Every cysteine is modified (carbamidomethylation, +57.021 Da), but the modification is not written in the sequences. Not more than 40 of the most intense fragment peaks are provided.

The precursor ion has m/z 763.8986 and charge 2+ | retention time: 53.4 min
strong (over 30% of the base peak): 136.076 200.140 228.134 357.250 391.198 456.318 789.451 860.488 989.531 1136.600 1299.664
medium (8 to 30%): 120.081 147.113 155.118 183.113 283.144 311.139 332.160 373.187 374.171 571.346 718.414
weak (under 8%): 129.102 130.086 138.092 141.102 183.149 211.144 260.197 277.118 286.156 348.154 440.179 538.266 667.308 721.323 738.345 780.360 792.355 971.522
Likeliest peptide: NLYFEAAFDVPLK, firm
Mods: none; Chemical formula: C74H107N15O20; Calculated mass: 1525.7817 Da; Intensity explained: 93%; Bonds covered: 11 of 12; Taxon: Homo sapiens; Measured neutral mass: 1525.783 Da; Residues the ladder does not order: N1-L2
Fragment annotation: immonium F at 120.081; y_1-H2O at 129.102; y_1-NH3 at 130.086; immonium Y at 136.076; y_1 at 147.113; int. PL-CO at 183.149; a_2 at 200.140; int. PL at 211.144; b_2 at 228.134; y_2 at 260.197; int. FE at 277.118; int. YF-CO at 283.144; int. YF at 311.139; int. FEA at 348.154; y_3 at 357.250; b_3-H2O at 373.187; b_3-NH3 at 374.171; b_3 at 391.198; int. YFE at 440.179; y_4 at 456.318; b_4 at 538.266; y_5 at 571.346; b_5 at 667.308; y_6 at 718.414; b_6-NH3 at 721.323; b_6 at 738.345; y_7 at 789.451; b_7-NH3 at 792.355; y_8 at 860.488; y_9-H2O at 971.522; y_9 at 989.531; y_10 at 1136.600; y_11 at 1299.664

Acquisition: The sample was sourced from Homo sapiens. The method of fragmentation was HCD.